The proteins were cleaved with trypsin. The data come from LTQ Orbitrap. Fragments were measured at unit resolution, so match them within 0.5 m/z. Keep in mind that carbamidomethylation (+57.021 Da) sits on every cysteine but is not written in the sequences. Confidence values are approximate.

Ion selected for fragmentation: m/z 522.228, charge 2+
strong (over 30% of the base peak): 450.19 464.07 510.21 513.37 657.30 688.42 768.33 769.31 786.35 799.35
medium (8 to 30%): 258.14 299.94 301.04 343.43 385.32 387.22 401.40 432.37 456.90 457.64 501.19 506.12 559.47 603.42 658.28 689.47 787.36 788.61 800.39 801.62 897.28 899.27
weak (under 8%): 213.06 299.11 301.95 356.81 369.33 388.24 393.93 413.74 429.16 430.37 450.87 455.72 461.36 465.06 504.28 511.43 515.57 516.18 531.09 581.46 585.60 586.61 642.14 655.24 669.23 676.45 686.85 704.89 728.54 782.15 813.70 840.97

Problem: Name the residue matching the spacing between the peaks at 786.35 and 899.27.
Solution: Observed 112.92, residue mass 113.08, matched to leucine or isoleucine (L/I).

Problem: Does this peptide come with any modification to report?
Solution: Yes, it has oxidation on M5 and phosphorylation on S6.

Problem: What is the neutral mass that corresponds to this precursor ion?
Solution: By the relation M = (m/z − 1.00728) × 2, M is 1042.441 Da.

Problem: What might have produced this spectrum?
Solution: SGIEM[Oxidation]S[Phospho]PVK - 99%

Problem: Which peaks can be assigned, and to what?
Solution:
b3 258.14
y3 343.43
b4 387.22
b4 isotope 388.24
y7-H3PO4^2 401.40
y7^2 450.19
y4 510.21
precursor-H2O^2 513.37
b5-H2O 516.18
y5-H3PO4 559.47
y5 657.30
y5 isotope 658.28
y6-H3PO4 688.42
y6-H3PO4 isotope 689.47
y6 786.35
y6 isotope 787.36
b8-H3PO4 799.35
b8-H3PO4 isotope 800.39
b8 897.28
y7 899.27

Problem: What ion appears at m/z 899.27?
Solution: The m/z 899.27 peak is y7, meaning the last 7 residues (IEMSPVK), charge 1+.